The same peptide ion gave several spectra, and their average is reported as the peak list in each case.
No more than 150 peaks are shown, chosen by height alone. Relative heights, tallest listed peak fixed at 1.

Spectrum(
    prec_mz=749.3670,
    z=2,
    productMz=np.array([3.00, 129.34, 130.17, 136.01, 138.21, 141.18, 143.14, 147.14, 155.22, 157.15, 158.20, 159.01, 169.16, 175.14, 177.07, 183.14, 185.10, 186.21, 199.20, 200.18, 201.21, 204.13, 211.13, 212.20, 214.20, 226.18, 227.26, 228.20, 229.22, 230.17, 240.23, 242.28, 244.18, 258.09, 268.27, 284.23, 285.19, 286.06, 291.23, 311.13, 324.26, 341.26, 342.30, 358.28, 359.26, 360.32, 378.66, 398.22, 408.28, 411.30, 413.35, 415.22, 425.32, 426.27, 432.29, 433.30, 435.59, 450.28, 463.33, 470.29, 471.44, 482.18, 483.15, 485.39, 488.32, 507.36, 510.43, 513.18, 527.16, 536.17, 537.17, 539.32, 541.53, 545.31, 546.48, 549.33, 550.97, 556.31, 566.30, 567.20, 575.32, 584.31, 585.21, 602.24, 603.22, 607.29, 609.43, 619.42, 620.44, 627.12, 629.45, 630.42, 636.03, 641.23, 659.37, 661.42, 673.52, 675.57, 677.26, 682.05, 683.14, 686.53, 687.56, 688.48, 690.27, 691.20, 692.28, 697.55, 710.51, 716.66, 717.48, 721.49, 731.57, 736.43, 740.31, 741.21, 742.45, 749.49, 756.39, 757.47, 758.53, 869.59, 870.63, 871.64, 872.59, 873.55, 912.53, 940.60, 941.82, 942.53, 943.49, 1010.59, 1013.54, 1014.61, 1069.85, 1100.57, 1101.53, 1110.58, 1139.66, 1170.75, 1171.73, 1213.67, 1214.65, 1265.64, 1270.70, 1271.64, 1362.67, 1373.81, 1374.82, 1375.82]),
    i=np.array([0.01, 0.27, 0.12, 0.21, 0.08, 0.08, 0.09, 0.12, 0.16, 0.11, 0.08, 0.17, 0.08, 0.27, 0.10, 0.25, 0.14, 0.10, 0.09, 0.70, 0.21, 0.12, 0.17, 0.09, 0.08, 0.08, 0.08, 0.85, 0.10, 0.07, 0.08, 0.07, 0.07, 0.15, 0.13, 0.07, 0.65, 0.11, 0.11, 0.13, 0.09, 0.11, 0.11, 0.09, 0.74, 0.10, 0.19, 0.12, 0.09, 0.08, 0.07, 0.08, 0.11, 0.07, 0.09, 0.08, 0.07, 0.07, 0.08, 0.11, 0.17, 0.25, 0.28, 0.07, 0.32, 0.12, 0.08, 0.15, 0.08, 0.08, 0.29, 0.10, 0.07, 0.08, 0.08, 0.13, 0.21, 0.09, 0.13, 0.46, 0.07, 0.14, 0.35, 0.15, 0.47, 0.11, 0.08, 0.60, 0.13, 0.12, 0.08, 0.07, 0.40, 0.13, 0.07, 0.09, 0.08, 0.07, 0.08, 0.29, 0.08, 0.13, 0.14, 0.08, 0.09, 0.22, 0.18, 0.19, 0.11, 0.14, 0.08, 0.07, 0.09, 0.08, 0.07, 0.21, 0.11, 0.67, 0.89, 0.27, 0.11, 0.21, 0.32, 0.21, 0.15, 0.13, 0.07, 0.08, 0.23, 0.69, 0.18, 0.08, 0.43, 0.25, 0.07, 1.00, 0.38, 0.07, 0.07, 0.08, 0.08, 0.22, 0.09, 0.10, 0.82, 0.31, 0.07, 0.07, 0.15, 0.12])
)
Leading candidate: NLGLSAWHMEPSR, 0.99
Modifications: none
Chemical formula: C65H100N20O19S
Calculated monoisotopic mass: 1496.7194 Da
Bond coverage: 10 of 12
Ion assignments:
y1-H2O+	157.15
immonium W	159.01
y1+	175.14
a2+	200.18
b2-NH3+	211.13
b2+	228.20
y2-H2O+	244.18
b3-NH3+	268.27
b3+	285.19
y3-H2O+	341.26
y3+	359.26
y3+ 13C	360.32
b4+	398.22
y4-H2O+	470.29
b5+	485.39
y4+	488.32
y8++	507.36
b6-NH3+	539.32
y9++	550.97
b6+	556.31
y5+	619.42
y5+ 13C	620.44
y11++	636.03
y6+	756.39
y6+ 13C	757.47
y7+	942.53
y7+ 13C	943.49
b9+	1010.59
y8+	1013.54
y8+ 13C	1014.61
y9+	1100.57
y9+ 13C	1101.53
b10+	1139.66
y10+	1213.67
y10+ 13C	1214.65
y11+	1270.70
y11+ 13C	1271.64

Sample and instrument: Biological source: Zea mays. Fragmentation was carried out by HCD. Fragments were measured at unit resolution, so match them within 0.5 m/z.